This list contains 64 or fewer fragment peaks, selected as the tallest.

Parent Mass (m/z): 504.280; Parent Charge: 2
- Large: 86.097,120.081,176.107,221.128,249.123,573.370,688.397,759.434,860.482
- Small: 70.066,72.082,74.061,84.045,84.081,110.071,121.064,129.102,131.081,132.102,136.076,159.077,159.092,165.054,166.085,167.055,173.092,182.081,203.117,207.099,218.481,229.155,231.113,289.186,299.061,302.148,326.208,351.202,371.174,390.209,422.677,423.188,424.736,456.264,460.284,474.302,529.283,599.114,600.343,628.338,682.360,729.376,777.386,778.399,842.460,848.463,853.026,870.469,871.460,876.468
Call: FTADVRSVL
Probability: 99%
Chemical formula: C45H74N12O14; Theoretical neutral mass: 1006.5447 Da; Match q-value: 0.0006; Protein's organism: Homo sapiens; Order not shown by the fragments: R6-S7
Matched peaks:
mz,ion
72.082,Imm-V
74.061,Imm-T
86.097,Imm-L/I
120.081,Imm-F
132.102,y(1)
173.092,int TA
221.128,a(2)
231.113,b(2)-H2O
249.123,b(2)
302.148,b(3)-H2O
474.302,y(4)
573.370,y(5)
688.397,y(6)
759.434,y(7)
777.386,b(7)
860.482,y(8)

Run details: The material is from Homo sapiens. Sample details: extract: MHC class I immunoprecipitated peptides. Measurement was carried out with no protease digestion. Acquisition was done on orbitrap.